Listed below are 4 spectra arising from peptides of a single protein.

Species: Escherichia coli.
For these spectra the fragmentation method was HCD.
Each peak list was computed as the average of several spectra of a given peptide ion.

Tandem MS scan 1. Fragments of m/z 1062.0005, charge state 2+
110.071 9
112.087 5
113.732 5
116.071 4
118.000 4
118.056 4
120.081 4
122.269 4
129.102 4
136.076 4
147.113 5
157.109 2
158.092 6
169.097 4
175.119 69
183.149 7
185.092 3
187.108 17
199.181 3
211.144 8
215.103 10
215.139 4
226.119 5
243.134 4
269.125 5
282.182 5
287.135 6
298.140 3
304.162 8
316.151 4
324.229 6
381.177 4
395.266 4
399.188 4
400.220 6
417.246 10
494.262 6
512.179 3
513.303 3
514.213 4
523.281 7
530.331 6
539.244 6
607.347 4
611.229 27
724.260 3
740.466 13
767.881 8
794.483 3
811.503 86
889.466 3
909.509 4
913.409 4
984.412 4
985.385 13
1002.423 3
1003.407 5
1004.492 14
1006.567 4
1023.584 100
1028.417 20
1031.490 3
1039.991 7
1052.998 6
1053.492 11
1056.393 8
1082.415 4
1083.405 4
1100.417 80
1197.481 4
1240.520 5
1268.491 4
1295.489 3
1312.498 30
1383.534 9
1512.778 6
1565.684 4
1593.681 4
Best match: DVTTGDTLC[+57.0215]DPDAPIILER with a sodium ion in place of a proton (+21.982 Da) (unlocalised)
Estimated confidence: confident
Peaks accounted for:
175.119: y1
304.162: y2
417.246: y3
530.331: y4
740.466: y6
811.503: y7
1023.584: y9
1512.778: y13
1004.492: y18 2+
215.103: b2
316.151: b3
611.229: b6
985.385: b9
1100.417: b10
1197.481: b11
1312.498: b12
1383.534: b13
1593.681: b15
157.109: y1-H2O
158.092: y1-NH3
287.135: y2-NH3
400.220: y3-NH3
513.303: y4-NH3
794.483: y7-NH3
909.509: y8-NH3
298.140: b3-H2O
399.188: b4-H2O
1082.415: b10-H2O
187.108: a2
1565.684: a15
1052.998: precursor-H2O 2+
1053.492: precursor-NH3 2+
169.097: internal-AP
183.149: internal-PI-CO
211.144: internal-PI
215.139: internal-TL
243.134: internal-LE
282.182: internal-API
324.229: internal-PII
381.177: internal-PDAP
395.266: internal-APII
494.262: internal-PDAPI
512.179: internal-D[+21.9819]TLC[+57.0215]
607.347: internal-PDAPII
112.087: imm. R-NH3
1083.405: b10-H2O isotope

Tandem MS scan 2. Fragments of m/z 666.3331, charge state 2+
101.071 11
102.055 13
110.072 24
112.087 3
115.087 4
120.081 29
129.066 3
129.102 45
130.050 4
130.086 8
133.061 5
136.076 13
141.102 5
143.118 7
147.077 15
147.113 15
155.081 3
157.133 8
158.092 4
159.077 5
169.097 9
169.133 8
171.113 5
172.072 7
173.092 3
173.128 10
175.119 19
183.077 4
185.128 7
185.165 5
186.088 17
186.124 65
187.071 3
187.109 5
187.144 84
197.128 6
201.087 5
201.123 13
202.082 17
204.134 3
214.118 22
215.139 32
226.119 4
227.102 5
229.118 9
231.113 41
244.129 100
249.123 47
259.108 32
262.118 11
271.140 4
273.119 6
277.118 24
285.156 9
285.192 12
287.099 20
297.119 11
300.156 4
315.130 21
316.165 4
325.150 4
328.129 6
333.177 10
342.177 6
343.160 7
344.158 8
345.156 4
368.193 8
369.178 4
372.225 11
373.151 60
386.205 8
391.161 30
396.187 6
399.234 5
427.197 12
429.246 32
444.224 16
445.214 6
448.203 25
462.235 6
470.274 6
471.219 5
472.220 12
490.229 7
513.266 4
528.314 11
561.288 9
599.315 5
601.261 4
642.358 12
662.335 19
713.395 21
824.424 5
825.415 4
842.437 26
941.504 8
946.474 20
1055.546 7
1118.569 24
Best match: EFNVEANVGKPQ
Estimated confidence: confident
Peaks accounted for:
147.077: y1
244.129: y2
372.225: y3
429.246: y4
528.314: y5
642.358: y6
713.395: y7
842.437: y8
941.504: y9
1055.546: y10
277.118: b2
391.161: b3
490.229: b4
129.066: y1-H2O
130.050: y1-NH3
226.119: y2-H2O
227.102: y2-NH3
824.424: y8-H2O
825.415: y8-NH3
259.108: b2-H2O
373.151: b3-H2O
472.220: b4-H2O
601.261: b5-H2O
102.055: a1
249.123: a2
462.235: a4
271.140: internal-NVG
285.156: internal-ANV
285.192: internal-VGK
297.119: internal-EAN-H2O
300.156: internal-VEA
315.130: internal-EAN
325.150: internal-NVE-H2O
342.177: internal-ANVG
343.160: internal-NVE
399.234: internal-NVGK
101.071: imm. Q
120.081: imm. F

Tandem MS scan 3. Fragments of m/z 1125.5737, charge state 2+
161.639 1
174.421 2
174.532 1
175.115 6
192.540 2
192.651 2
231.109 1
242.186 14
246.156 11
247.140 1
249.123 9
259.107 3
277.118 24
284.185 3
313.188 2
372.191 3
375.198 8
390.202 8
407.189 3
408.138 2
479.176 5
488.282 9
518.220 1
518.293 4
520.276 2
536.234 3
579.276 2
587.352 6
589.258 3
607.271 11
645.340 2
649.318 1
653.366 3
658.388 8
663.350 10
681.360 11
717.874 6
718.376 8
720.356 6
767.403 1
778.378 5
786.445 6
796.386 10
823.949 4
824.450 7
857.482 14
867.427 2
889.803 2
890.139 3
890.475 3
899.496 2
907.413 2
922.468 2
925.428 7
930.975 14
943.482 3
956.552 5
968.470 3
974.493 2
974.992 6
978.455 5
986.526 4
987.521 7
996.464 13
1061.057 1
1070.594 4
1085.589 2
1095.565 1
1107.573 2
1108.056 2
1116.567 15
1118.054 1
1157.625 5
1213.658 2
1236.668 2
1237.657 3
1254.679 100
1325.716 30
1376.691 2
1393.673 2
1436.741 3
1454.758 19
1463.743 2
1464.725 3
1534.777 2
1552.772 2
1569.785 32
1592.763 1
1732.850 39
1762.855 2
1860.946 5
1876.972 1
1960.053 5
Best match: EFLKYDEAPSNVAQAVIEAR
Estimated confidence: confident
Peaks accounted for:
246.156: y2
375.198: y3
488.282: y4
587.352: y5
658.388: y6
786.445: y7
857.482: y8
956.552: y9
1070.594: y10
1157.625: y11
1254.679: y12
1325.716: y13
1454.758: y14
1569.785: y15
1732.850: y16
1860.946: y17
930.975: y17 2+
987.521: y18 2+
1061.057: y19 2+
277.118: b2
390.202: b3
518.293: b4
681.360: b5
796.386: b6
925.428: b7
996.464: b8
1393.673: b12
1592.763: b14
1762.855: b16
1236.668: y12-H2O
1237.657: y12-NH3
1436.741: y14-H2O
922.468: y17-NH3 2+
259.107: b2-H2O
372.191: b3-H2O
778.378: b6-H2O
907.413: b7-H2O
978.455: b8-H2O
249.123: a2
653.366: a5
968.470: a8
1116.567: precursor-H2O 2+
242.186: internal-LK
407.189: internal-KYD
408.138: internal-YDE
479.176: internal-YDEA
520.276: internal-LKYD
536.234: internal-KYDE

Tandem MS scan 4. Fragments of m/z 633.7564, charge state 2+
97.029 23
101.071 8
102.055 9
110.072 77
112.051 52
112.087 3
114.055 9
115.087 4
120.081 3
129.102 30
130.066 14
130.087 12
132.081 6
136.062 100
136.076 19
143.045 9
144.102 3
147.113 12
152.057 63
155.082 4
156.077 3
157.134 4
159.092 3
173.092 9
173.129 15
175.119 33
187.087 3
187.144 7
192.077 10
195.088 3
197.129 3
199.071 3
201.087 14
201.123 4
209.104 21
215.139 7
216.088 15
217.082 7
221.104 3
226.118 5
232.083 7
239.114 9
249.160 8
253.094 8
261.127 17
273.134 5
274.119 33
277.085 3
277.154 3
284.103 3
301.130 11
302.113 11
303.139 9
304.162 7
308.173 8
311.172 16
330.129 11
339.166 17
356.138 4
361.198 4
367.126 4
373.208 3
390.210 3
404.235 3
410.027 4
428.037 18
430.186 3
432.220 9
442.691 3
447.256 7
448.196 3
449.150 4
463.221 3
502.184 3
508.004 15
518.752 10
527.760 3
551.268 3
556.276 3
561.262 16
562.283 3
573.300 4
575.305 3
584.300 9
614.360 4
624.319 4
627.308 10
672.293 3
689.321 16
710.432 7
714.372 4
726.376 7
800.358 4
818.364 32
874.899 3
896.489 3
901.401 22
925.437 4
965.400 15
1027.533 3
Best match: DWM[+15.9949]EQEQER
Estimated confidence: confident
Peaks accounted for:
175.119: y1
304.162: y2
432.220: y3
561.262: y4
689.321: y5
818.364: y6
965.400: y7
302.113: b2
449.150: b3
672.293: y5-NH3
800.358: y6-H2O
901.401: y7-CH4SO
284.103: b2-H2O
274.119: a2
101.071: imm. Q
102.055: imm. E
112.087: imm. R-NH3
159.092: imm. W

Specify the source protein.
Elongation factor G (fusA, P0A6M8).

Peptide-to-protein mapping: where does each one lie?
DWMEQEQER (51-59), DVTTGDTLCDPDAPIILER (390-408), EFNVEANVGKPQ (476-487), EFLKYDEAPSNVAQAVIEAR (683-702).

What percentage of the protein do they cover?
60 of 704 residues, which is 9%.